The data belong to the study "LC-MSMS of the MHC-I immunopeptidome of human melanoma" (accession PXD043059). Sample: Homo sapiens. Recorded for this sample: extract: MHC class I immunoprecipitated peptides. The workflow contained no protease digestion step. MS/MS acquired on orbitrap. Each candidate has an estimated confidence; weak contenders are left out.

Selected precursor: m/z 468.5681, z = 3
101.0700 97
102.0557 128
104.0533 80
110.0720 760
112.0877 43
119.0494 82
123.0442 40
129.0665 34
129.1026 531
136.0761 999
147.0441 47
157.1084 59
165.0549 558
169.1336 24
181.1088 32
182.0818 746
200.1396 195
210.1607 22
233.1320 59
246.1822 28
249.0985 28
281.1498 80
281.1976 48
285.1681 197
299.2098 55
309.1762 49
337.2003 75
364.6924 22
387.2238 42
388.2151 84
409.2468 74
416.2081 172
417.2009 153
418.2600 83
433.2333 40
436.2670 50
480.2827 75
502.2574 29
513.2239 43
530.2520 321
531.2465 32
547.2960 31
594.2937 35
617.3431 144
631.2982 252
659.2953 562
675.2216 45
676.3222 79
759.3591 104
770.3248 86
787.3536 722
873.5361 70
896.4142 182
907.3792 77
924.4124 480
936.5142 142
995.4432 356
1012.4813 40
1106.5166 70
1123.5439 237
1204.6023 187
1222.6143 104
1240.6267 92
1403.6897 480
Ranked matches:
1. RQMNEQHAKVY (99%)
Calculated mass: 1402.6776 Da
Bond coverage: 9 of 10
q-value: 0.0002
Protein match: Cerebellar degeneration-related protein 2 (CDR2, Q01850)
Location: 74-84
Species: Homo sapiens
Order taken from the database: R1-Q2
Marked peaks:
mz,ion
182.0818,y1
281.1498,y2
409.2468,y3
480.2827,y4
617.3431,y5
309.1762,y5++
285.1681,b2
416.2081,b3
530.2520,b4
659.2953,b5
787.3536,b6
924.4124,b7
995.4432,b8
1123.5439,b9
1222.6143,b10
364.6924,y6-NH3++
513.2239,b4-NH3
770.3248,b6-NH3
907.3792,b7-NH3
1106.5166,b9-NH3
1204.6023,b10-H2O
388.2151,a3
502.2574,a4
631.2982,a5
759.3591,a6
896.4142,a7
1403.6897,parent
200.1396,internal AK
299.2098,internal AKV
337.2003,internal HAK
436.2670,internal HAKV
101.0700,imm Q
102.0557,imm E
104.0533,imm M
110.0720,imm H
112.0877,imm R-NH3
136.0761,imm Y